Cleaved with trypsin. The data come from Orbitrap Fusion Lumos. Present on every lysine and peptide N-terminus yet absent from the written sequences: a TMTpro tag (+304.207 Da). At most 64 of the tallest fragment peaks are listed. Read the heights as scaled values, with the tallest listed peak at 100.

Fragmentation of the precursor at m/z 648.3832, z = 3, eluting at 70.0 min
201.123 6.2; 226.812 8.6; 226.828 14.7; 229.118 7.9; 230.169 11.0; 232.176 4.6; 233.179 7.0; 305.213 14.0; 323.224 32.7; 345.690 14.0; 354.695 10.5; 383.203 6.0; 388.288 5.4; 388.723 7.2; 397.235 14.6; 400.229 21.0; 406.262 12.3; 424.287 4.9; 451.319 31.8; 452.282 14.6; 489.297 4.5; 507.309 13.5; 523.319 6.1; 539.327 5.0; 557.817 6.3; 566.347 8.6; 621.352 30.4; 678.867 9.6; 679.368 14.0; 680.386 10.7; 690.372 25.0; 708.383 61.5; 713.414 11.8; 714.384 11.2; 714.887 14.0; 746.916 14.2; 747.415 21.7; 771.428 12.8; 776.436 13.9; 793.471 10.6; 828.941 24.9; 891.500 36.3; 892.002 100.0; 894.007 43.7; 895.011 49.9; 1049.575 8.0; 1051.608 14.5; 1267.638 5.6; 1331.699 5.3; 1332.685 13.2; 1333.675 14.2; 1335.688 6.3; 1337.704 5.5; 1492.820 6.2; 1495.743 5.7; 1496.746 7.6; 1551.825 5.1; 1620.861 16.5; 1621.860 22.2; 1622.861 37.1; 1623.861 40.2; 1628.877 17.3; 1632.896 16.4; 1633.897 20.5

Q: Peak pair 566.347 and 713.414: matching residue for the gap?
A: The spacing of 147.067 matches phenylalanine (F), whose residue mass is 147.068.

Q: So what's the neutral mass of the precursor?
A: M = (m/z − 1.00728) × 3 = 1942.128 Da.

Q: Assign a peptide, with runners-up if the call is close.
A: FANRVPLQFDK (near certain)

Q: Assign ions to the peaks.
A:
- 451.319: y1+
- 747.415: b10++ iso1
- 452.282: b1+
- 397.235: b4++
- 1051.608: y6+
- 746.916: b10++
- 305.213: tag ion
- 776.436: b4-NH3+
- 713.414: y3+
- 566.347: y2+
- 388.723: b4-NH3++
- 1492.820: b10+
- 523.319: b2+
- 424.287: a1+

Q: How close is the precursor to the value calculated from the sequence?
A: Calc. m/z 648.3835, error -0.4 ppm.

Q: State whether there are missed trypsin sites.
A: The peptide has 1, after R4.

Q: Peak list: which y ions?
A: y1, y2, y3 and y6.